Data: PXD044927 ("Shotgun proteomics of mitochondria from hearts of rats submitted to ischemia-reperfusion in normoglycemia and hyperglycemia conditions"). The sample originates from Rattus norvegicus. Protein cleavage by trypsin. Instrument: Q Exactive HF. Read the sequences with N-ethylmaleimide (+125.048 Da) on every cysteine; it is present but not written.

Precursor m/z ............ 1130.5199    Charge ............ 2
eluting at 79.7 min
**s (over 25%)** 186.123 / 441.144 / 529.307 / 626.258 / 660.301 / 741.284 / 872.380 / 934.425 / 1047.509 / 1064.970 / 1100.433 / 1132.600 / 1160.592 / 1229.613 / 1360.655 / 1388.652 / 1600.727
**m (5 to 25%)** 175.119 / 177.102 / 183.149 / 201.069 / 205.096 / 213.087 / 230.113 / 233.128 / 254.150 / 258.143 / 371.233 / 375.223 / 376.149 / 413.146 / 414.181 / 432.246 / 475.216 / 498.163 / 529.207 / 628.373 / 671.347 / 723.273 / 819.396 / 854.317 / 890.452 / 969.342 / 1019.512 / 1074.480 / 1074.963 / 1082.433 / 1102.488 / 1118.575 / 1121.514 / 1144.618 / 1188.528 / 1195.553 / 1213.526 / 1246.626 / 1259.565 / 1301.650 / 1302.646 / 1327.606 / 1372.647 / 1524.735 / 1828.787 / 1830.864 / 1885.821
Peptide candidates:
  GFLTERDDILCPDCGKDI (99%)
Molecular formula: C97H150N24O34S2 | Theoretical neutral mass: 2259.0188 Da | Share of listed intensity explained: 67% | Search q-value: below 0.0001 | Stretches of unproven order: G1-F2, L3-D7, P12-D13, K16-D17
Marked peaks:
m/z 177.102: a2+
m/z 186.123: internal GK
m/z 205.096: b2+
m/z 213.087: internal PD
m/z 375.223: y3+
m/z 414.181: internal CGK
m/z 432.246: y4+
m/z 441.144: internal CPD
m/z 498.163: internal PDCG
m/z 529.207: internal DCGK
m/z 626.258: internal PDCGK
m/z 660.301: y5+
m/z 741.284: internal PDCGKD
m/z 819.396: b7+
m/z 872.380: y7+
m/z 934.425: b8+
m/z 1019.512: a9+
m/z 1047.509: b9+
m/z 1064.970: b17++
m/z 1082.433: y8-H2O+
m/z 1100.433: y8+
m/z 1121.514: prec-H2O++
m/z 1132.600: a10+
m/z 1160.592: b10+
m/z 1213.526: y9+
m/z 1360.655: a11+
m/z 1388.652: b11+
m/z 1600.727: b13+
m/z 1828.787: b14+
m/z 1885.821: b15+